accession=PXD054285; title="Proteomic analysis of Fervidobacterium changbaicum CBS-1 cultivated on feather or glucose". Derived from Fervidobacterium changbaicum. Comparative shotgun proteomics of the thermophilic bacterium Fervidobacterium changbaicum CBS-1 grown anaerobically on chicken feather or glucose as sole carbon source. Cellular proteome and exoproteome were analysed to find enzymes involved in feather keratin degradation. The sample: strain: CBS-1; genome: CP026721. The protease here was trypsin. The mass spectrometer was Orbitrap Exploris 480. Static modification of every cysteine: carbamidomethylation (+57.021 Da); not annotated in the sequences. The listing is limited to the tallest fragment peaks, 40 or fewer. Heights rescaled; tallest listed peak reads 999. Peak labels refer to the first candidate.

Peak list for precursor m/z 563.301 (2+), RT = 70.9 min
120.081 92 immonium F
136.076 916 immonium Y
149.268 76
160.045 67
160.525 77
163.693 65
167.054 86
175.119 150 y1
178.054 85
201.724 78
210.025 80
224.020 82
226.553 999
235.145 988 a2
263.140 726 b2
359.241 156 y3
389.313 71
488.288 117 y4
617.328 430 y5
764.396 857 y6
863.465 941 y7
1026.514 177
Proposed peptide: VYVFEELAR
Estimated probability: 0.99
Also possible: none
Modified residues: none | Molecular formula: C53H80N12O15 | Share of listed intensity explained: 73% | Bond coverage: 6 of 8 | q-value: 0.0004 | From protein: ABC transporter substrate-binding protein (CBS1_05495, A0ABX5QRX1) | Location: 87-95 | Cleavage: one end was not made by the enzyme | Residues the ladder does not order: V1-Y2, L7-A8